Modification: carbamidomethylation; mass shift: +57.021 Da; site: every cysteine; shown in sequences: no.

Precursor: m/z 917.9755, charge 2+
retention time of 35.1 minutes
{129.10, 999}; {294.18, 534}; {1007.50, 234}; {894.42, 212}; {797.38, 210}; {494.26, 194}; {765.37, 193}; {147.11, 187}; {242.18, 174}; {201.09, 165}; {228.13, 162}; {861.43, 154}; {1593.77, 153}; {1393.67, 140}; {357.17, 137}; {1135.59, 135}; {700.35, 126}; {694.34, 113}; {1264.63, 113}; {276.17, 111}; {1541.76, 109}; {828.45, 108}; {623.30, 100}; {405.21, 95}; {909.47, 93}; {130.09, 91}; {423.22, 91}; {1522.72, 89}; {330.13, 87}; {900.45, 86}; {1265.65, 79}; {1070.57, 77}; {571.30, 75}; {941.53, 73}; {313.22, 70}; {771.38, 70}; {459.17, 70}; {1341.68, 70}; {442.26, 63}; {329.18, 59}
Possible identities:
1. IKAEEEKLEAAEAEFK [0.99]
Molecular formula: C81H131N19O29 | Calculated mass: 1833.9360 Da | Precursor error: +0.2 ppm | Explained intensity: 89% | Source protein: Thioredoxin domain-containing protein (PTTT1_LOCUS926, A0A8J9T430) | Taxon: Phaeodactylum tricornutum | Order not fixed by the main ion series: none
Matched peaks:
m/z 147.11: y1
m/z 294.18: y2
m/z 423.22: y3
m/z 494.26: y4
m/z 623.30: y5
m/z 694.34: y6
m/z 765.37: y7
m/z 894.42: y8
m/z 1007.50: y9
m/z 1135.59: y10
m/z 1264.63: y11
m/z 1393.67: y12
m/z 1522.72: y13
m/z 1593.77: y14
m/z 797.38: y14++
m/z 861.43: y15++
m/z 242.18: b2
m/z 313.22: b3
m/z 442.26: b4
m/z 571.30: b5
m/z 700.35: b6
m/z 941.53: b8
m/z 1070.57: b9
m/z 1341.68: b12
m/z 1541.76: b14
m/z 771.38: b14++
m/z 129.10: y1-H2O
m/z 130.09: y1-NH3
m/z 276.17: y2-H2O
m/z 405.21: y3-H2O
m/z 201.09: int AE
m/z 329.18: int KAE
m/z 330.13: int AEE
m/z 459.17: int AEEE

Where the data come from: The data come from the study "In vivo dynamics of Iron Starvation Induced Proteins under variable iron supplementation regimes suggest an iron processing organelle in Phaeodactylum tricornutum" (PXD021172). The sample was prepared from Phaeodactylum tricornutum. Recorded for this sample: material: cells. Digested with trypsin. Analysis was carried out on Q Exactive Plus.